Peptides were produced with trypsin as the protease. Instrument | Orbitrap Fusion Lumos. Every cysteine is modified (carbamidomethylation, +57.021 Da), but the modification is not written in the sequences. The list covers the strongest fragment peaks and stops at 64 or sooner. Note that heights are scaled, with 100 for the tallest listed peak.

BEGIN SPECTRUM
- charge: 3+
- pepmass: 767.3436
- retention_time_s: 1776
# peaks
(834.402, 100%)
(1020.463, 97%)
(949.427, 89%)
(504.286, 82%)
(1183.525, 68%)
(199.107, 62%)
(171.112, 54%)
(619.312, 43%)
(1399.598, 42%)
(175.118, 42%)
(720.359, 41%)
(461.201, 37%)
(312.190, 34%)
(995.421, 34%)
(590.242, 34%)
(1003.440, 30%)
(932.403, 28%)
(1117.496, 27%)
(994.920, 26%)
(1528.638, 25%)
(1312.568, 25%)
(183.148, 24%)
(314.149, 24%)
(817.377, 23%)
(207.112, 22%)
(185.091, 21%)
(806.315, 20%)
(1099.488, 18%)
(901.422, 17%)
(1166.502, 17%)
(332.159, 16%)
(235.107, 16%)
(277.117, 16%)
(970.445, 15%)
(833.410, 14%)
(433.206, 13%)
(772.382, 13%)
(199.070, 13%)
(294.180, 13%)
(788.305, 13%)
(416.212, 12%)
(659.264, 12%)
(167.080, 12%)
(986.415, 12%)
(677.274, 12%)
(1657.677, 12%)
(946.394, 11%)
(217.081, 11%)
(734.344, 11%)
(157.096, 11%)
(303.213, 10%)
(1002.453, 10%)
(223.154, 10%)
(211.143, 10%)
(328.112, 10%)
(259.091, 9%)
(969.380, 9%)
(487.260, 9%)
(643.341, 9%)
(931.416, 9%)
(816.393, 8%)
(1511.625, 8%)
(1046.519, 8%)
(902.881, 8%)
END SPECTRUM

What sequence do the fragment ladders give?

For precursor m/z 767.3436 and charge 3+: neutral mass 2299.009 Da.

In the y series, reading runs from the C-terminus and begins at water plus a proton (19.018):
y1 175.118: +156.100 = R
y2 303.213: +128.095 = K
y4 504.286: +201.073 = a gap that could be N + S
y5 619.312: +115.026 = D
y6 720.359: +101.047 = T
y7 834.402: +114.043 = N
y8 949.427: +115.025 = D
y9 1020.463: +71.036 = A
y10 1183.525: +163.062 = Y
y11 1312.568: +129.043 = E
y12 1399.598: +87.030 = S
y13 1528.638: +129.040 = E
y14 1657.677: +129.039 = E
Remainder from the last y ion to MH+: 642.34 = a gap, not read here

Series: b; read from: N-terminus; start: a proton (1.007):
b2 199.107: +198.100 = a gap that could be P + T
b3 312.190: +113.083 = L/I
b 643.341: +331.151 = a gap, not read here
b 772.382: +129.041 = E
b 901.422: +129.040 = E
b 1117.496: +216.074 = a gap that could be D + T, or E + S

Partial sequence: <198.100>L<331.151>EESEYADNTD<201.073>KR. L = Leu or Ile.

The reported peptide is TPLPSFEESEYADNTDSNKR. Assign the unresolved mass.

TP accounts for the 198.100 gap (calc. 198.100).
PSF accounts for the 331.151 gap (calc. 331.153).
SN accounts for the 201.073 gap (calc. 201.075).
Its calculated mass is 2299.024 Da, and the precursor gives 2299.009.

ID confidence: secure, 98%
Interpreted peaks: 834.402: y7 | 1020.463: y9 | 949.427: y8 | 504.286: y4 | 1183.525: y10 | 199.107: b2 | 171.112: a2 | 619.312: y5 | 1399.598: y12 | 175.118: y1 | 720.359: y6 | 461.201: internal PSFE | 312.190: b3 | 995.421: y17++ iso1 | 590.242: internal PSFEE | 1003.440: y9-NH3 | 932.403: y8-NH3 | 1117.496: b10 | 994.920: y17++ | 1528.638: y13 | 1312.568: y11 | 183.148: internal PL-CO | 314.149: internal PSF-H2O | 817.377: y7-NH3 | 207.112: internal SF-CO | 185.091: internal PS | 1099.488: b10-H2O | 901.422: b8 | 1166.502: y10-NH3 | 332.159: internal PSF | 235.107: internal SF | 277.117: internal FE | 970.445: b9-H2O | 772.382: b7 | 199.070: internal ES-H2O | 294.180: b3-H2O | 167.080: internal PS-H2O | 986.415: y17-NH3++ | 677.274: internal PSFEES | 1657.677: y14 | 946.394: y16++ | 217.081: internal ES | 157.096: internal PS-CO | 303.213: y2 | 1002.453: y9-H2O | 211.143: internal PL | 259.091: internal EE | 487.260: y4-NH3 | 643.341: b6 | 931.416: y8-H2O | 816.393: y7-H2O | 1511.625: y13-NH3 | 902.881: y15++